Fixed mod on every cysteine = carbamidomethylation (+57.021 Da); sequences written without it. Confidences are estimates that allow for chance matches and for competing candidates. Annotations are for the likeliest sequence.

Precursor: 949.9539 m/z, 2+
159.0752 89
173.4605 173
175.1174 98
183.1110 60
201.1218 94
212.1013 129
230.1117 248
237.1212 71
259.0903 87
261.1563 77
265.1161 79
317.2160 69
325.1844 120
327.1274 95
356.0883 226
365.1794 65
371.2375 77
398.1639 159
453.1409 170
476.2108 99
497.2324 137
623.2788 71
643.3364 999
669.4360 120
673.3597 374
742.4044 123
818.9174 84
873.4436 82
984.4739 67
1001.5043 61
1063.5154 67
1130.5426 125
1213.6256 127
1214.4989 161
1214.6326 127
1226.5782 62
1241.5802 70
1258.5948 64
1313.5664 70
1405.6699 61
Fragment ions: 317.22: y3; 643.34: y6; 742.40: y7; 873.44: y8; 1001.50: y9; 1130.54: y10; 1258.59: y11; 1405.67: y12; 159.08: b2; 230.11: b3; 984.47: y9-NH3; 1241.58: y11-NH3; 212.10: b3-H2O; 476.21: b5-H2O; 623.28: b6-H2O; 237.12: internal YT-CO; 265.12: internal YT; 327.13: internal PND; 398.16: internal PNDA; 497.23: internal PNDAV
Best hit: TGAYTFQEQMVPNDAVK
Certainty: 99%
Chemical formula: C83H127N21O28S | Error: +2.8 ppm | Intensity explained: 54% | Backbone bonds with an ion: 10 of 16

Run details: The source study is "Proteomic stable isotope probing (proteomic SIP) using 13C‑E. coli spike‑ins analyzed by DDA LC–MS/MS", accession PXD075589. Recorded for this sample: organism: mouse gut microbiome with Escherichia coli spike-in; material: feces peptides spiked with E. coli peptides; treatment: 13C-labeled E. coli peptide spike-in; dose: 50 atom% 13C. Protease used: trypsin. How were the spectra acquired? On Orbitrap Fusion, using HCD.